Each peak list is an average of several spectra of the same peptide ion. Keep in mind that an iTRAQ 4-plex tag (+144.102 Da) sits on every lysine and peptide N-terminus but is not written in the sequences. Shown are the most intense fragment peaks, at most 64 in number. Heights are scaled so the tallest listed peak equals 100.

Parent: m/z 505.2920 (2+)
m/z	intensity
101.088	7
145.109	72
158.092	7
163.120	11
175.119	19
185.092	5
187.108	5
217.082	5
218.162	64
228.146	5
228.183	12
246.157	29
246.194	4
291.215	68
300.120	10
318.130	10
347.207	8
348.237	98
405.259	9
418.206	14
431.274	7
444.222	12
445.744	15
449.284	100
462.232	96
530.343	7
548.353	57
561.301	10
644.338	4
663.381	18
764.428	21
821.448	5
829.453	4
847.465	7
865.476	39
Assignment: TTDVTGK
Confidence: 99%
Modified residues: only the fixed ones; Elemental formula: C37[13C]6H76N10[15N]2O15; Cleavages seen: 6 of 6; Source protein: Elongation factor Tu, chloroplastic (TUFA, P17745); Position in protein: 412-418; Taxon: Arabidopsis thaliana
Fragment ions: 291.215 [y1]; 348.237 [y2]; 449.284 [y3]; 548.353 [y4]; 663.381 [y5]; 764.428 [y6]; 246.157 [b1]; 347.207 [b2]; 462.232 [b3]; 561.301 [b4]; 431.274 [y3-H2O]; 530.343 [y4-H2O]; 444.222 [b3-H2O]; 644.338 [b5-H2O]; 218.162 [a1]; 217.082 [internal TD]; 145.109 [cleaved tag]

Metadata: The sample is from Arabidopsis thaliana. Fragmentation | HCD.